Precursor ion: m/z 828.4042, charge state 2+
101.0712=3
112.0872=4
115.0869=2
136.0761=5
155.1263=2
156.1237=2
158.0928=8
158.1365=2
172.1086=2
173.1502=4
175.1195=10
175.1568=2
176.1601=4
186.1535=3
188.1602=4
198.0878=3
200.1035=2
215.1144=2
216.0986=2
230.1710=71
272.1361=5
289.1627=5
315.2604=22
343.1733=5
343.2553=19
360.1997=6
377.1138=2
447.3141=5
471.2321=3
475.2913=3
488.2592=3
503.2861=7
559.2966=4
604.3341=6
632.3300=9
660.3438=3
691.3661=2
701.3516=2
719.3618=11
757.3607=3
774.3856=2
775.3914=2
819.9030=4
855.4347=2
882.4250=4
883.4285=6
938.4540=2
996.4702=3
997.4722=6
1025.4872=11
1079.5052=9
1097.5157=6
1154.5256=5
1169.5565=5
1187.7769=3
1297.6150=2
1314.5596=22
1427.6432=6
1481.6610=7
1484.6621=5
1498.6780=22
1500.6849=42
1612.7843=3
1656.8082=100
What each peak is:
- 175.1195: y1 +R
- 289.1627: y3 +GG
- 360.1997: y4 +A
- 488.2592: y5 +Q
- 559.2966: y6 +A
- 660.3438: y7 +T
- 774.3856: y8 +N
- 343.2553: b1 +[TMT6plex]-I
- 503.2861: b2 +C[Carbamidomethyl]
- 632.3300: b3 +E
- 719.3618: b4 +S
- 882.4250: b5 +Y
- 996.4702: b6 +N
- 1097.5157: b7 +T
- 158.0928: y1-NH3
- 215.1144: y2-NH3
- 272.1361: y3-NH3
- 343.1733: y4-NH3
- 471.2321: y5-NH3
- 757.3607: y8-NH3
- 701.3516: b4-H2O
- 1079.5052: b7-H2O
- 315.2604: a1
- 475.2913: a2
- 604.3341: a3
- 691.3661: a4
- 377.1138: int. C[Carbamidomethyl]ES
- 101.0712: Imm-Q
- 112.0872: Imm-R-NH3
- 136.0761: Imm-Y
- 230.1710: intact tag
Plausible peptides:
1. [TMT6plex]-IC[Carbamidomethyl]ESYNTAQAGGR [99%]
Modified residues: a TMT 6/10/11-plex tag on the N-terminus and carbamidomethylation on C2
Calculated mass: 1654.7936 Da
Precursor mass error: +0.1 ppm
Cleavages seen: 11 of 12
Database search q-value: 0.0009

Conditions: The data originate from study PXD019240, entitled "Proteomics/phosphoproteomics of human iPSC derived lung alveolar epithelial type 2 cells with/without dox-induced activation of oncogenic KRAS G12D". Taxonomy: Homo sapiens. The sample: strain: iPSC line with NKX2-1 GFP and SFTPC tdTomato reporters; material: iPSC-derived alveolar epithelial type 2 cells; genotype: doxycycline-inducible KRAS G12D in AAVS1; extract: whole proteome; tmt mix: doxycycline vs vehicle. Digestion enzyme: trypsin. The instrument used was Q Exactive HF-X. Fragment m/z values are singly charged equivalents where a charge could be assigned, and as recorded otherwise.